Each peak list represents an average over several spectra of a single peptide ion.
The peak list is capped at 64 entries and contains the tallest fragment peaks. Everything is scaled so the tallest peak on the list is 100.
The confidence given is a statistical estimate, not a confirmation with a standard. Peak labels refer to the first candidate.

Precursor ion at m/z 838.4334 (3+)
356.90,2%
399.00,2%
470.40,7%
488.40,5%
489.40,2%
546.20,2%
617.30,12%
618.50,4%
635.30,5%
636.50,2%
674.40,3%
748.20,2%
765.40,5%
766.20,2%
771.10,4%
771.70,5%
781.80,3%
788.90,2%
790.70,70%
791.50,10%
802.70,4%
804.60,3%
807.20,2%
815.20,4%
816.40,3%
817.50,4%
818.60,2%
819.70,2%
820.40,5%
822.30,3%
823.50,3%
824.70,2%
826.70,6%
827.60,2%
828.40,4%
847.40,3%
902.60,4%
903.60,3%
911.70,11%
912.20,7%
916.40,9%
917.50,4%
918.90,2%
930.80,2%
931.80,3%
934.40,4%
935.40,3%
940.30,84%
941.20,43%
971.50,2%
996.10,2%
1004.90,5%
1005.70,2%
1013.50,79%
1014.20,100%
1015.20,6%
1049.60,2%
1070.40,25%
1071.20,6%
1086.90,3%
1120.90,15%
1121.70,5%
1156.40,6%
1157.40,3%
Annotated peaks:
  790.70 y14 2+
  911.70 y16 2+ +EI
  940.30 y17 2+ +G
  1013.50 y18 2+ +F
  1070.40 y19 2+ +L
  1120.90 y20 2+ +T
  1156.40 y21 2+ +A
  488.40 b5
  635.30 b6 +F
  934.40 b9 +GEI
  617.30 b6-H2O
  674.40 b7-H2O
  916.40 b9-H2O
  489.40 b5 isotope
  917.50 b9-H2O isotope
  935.40 b9 isotope
Best candidate: MAATLFGEIPSSTVHEALHNFLK
Confidence: fairly high
Modified residues: none | Molecular formula: C114H177N29O33S | Theoretical neutral mass: 2512.2784 Da | Explained intensity: 52% | Bonds covered: 7 of 22 | From protein: Regulator of microtubule dynamics protein 2 (Rmdn2, Q498D5) | Position in protein: 328-350

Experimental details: Source species: Rattus norvegicus. Fragmented by CID. Expect fragment mass errors of up to 0.5 m/z.